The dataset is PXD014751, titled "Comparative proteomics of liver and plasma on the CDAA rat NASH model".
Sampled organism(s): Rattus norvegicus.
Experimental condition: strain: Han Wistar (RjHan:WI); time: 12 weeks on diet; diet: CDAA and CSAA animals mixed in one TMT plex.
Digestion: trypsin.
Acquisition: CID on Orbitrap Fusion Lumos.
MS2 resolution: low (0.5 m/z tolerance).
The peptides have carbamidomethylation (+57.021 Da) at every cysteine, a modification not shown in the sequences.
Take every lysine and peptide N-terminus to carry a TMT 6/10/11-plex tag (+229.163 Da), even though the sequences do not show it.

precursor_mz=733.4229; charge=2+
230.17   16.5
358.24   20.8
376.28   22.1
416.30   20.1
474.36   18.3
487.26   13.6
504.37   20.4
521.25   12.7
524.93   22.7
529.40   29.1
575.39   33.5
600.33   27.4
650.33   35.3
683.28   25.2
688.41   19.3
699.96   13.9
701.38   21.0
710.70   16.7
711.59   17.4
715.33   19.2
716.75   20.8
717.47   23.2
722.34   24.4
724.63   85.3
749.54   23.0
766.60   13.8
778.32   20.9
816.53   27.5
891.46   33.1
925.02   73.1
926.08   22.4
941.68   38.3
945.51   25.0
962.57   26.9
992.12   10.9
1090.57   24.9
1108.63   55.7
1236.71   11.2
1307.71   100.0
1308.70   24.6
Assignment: QYEQLAQK, firm, 99%
Chemical formula: C60[13C]8H110N14[15N]2O19; Precursor error: -2.0 ppm; Share of listed intensity explained: 43%; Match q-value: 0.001; Protein match: Keratin, type I cytoskeletal 18 (Krt18, Q5BJY9); Residues: 248-255; Taxon: Rattus norvegicus; Measured neutral mass: 1464.831 Da; Order not shown by the fragments: none
Fragment ions: 358.24 (b1+) | 376.28 (y1+) | 487.26 (y2-NH3+) | 504.37 (y2+) | 521.25 (b2+) | 575.39 (y3+) | 650.33 (b3+) | 688.41 (y4+) | 724.63 (p-H2O++) | 778.32 (b4+) | 816.53 (y5+) | 891.46 (b5+) | 945.51 (y6+) | 962.57 (b6+) | 1090.57 (b7+) | 1108.63 (y7+)